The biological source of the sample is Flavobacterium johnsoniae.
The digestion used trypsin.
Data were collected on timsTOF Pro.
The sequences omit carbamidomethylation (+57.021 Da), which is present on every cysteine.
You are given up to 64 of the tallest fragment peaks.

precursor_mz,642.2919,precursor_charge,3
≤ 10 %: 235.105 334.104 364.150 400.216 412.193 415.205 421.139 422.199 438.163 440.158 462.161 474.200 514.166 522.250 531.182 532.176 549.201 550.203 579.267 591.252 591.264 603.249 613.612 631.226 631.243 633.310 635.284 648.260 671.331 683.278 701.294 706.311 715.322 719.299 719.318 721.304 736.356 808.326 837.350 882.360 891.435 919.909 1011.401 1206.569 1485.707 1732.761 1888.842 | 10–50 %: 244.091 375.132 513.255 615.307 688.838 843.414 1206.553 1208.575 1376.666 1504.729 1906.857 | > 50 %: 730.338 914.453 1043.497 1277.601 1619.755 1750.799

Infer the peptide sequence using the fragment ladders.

Precursor at m/z 642.2919 and 3+, hence neutral mass 1923.854 Da.

Beginning at water plus a proton (19.018), read the y ions from the C-terminus:
y(n) 615.307: +596.289 = a gap, not read here
y(n) 730.338: +115.031 = D
y(n) 843.414: +113.076 = L/I
y(n) 914.453: +71.039 = A
y(n) 1043.497: +129.044 = E
y(n) 1206.569: +163.072 = Y
y(n) 1277.601: +71.032 = A
y(n) 1376.666: +99.065 = V
y(n) 1504.729: +128.063 = Q
y(n) 1619.755: +115.026 = D
y(n) 1750.799: +131.044 = M
Gap from the last y ion to MH+: 174.06 = tentatively S + S

With a proton (1.007) as the starting point, the b ladder from the N-terminus reads:
b(n) 421.139: +420.132 = a gap, not read here
b(n) 549.201: +128.062 = Q
b(n) 648.260: +99.059 = V
b(n) 719.299: +71.039 = A
b(n) 882.360: +163.061 = Y
b(n) 1011.401: +129.041 = E

These singly charged ions give only part of the sequence: [174.06]MDQVAYEALD[596.289]. I and L are not distinguished.

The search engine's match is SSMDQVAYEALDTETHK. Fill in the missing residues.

- SS: calculated 174.064, observed 174.06
- TETHK: calculated 596.292, observed 596.289
Its calculated mass is 1923.852 Da, and the precursor gives 1923.854.

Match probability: 99%
Peak annotations: 235.105 = internal AY, 244.091 = internal DQ, 334.104 = internal SMD, 364.150 = internal AYE, 375.132 = internal MDQ, 421.139 = b4, 462.161 = internal SMDQ, 474.200 = internal MDQV, 513.255 = y9-H2O++, 522.250 = y9++, 531.182 = b5-H2O, 532.176 = b5-NH3, 549.201 = b5, 615.307 = y5, 631.243 = b6-NH3, 648.260 = b6, 688.838 = y12++, 701.294 = b7-H2O, 719.299 = b7, 730.338 = y6, 843.414 = y7, 882.360 = b8, 914.453 = y8, 1011.401 = b9, 1043.497 = y9, 1206.569 = y10, 1277.601 = y11, 1376.666 = y12, 1504.729 = y13, 1619.755 = y14, 1732.761 = y15-H2O, 1750.799 = y15